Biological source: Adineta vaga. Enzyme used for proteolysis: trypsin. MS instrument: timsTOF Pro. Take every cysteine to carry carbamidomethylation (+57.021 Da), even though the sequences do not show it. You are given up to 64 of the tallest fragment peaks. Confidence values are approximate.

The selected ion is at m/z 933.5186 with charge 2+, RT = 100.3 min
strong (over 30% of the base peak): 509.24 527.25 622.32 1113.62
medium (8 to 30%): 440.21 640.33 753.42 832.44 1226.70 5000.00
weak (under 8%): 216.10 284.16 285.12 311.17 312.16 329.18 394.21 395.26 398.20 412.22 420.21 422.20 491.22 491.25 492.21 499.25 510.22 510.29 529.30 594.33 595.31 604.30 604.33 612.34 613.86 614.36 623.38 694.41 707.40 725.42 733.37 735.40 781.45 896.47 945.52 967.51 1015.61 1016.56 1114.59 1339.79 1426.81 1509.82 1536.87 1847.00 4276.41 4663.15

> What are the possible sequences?
1. [Gln->pyro-Glu]-QLSQSLLPAIVELASDAK (high)

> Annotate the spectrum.
420.21 -> y4, 491.25 -> y5, 604.33 -> y6, 733.37 -> y7, 832.44 -> y8, 945.52 -> y9, 1016.56 -> y10, 1113.62 -> y11, 1226.70 -> y12, 1339.79 -> y13, 1426.81 -> y14, 312.16 -> b3, 440.21 -> b4, 527.25 -> b5, 640.33 -> b6, 753.42 -> b7, 1536.87 -> y15-18, 422.20 -> b4-18, 509.24 -> b5-18, 510.22 -> b5-17, 622.32 -> b6-18, 284.16 -> a3, 412.22 -> a4, 499.25 -> a5, 612.34 -> a6, 725.42 -> a7, 216.10 -> internal SQ, 311.17 -> internal LSQ-18, 329.18 -> internal LSQ, 510.29 -> internal PAIVE, 623.38 -> internal PAIVEL

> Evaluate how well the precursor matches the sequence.
The mass error is +4.3 ppm, as the calculated m/z is 933.5146.

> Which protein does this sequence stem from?
Protein HGH1 homolog (EDS130_LOCUS12961, A0A814E6G1, Adineta ricciae), residues 401 to 418; number of other genes with the same peptide: 7.

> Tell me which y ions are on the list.
y4, y5, y6, y7, y8, y9, y10, y11, y12, y13 and y14.